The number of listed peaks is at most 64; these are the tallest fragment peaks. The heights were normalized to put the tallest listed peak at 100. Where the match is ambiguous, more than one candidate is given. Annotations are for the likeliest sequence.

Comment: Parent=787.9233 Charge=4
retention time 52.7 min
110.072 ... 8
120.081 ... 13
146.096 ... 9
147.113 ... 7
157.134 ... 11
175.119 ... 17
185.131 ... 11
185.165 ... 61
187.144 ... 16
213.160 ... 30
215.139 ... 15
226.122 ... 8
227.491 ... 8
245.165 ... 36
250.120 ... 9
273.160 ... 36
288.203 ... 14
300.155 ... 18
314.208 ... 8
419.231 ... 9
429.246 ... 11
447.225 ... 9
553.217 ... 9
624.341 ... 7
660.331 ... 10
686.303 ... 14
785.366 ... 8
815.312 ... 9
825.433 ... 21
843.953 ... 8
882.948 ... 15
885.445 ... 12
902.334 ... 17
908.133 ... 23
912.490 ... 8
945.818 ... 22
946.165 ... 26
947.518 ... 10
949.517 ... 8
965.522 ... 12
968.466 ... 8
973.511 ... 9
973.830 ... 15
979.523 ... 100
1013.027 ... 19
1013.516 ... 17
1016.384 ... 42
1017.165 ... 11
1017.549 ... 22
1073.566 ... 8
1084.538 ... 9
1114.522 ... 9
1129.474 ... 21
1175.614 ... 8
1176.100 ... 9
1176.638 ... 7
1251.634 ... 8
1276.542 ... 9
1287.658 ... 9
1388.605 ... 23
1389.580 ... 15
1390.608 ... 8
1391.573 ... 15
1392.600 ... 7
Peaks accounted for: 175.119 is y1+ +R, 288.203 is y2+ +I, 660.331 is y5+ +NEE, 885.445 is y7+ +PQ, 1251.634 is y11+, 825.433 is y14++ +LER, 882.948 is y15++ +D, 1013.027 is y17++ +FL, 1175.614 is y20++ +PLD, 908.133 is y23+++ +SER, 945.818 is y24+++ +L, 213.160 is b2+ +VL, 314.208 is b3+ +T, 949.517 is b16++, 185.165 is a2+, 120.081 is immonium F
Possible sequences:
* VLTLSERPLDFLDLERPAPTPQNEEIR (confidence 0.90)
Mods: none | Monoisotopic mass: 3147.6564 Da | Precursor mass error: +2.4 ppm | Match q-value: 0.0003 | Observed mass: 3147.664 Da | Residues whose order the peaks leave open: V1-L2, S5-R7, P8-D10, F11-L12, L14-R16, P17-T20, P21-Q22, N23-E25
Further peaks fit a co-eluting peptide: IADFLNSFDMSC(cam)R, charge 2, m/z 788.35; its peaks: 300.155 is b3+, 447.225 is b4+, 1129.474 is y9+, 1276.542 is y10+, 1391.573 is y11+

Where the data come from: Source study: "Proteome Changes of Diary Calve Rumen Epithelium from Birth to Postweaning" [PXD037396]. The biological material was derived from Bos taurus. Protein cleavage by trypsin. MS instrument: Q Exactive HF | fragmentation: HCD.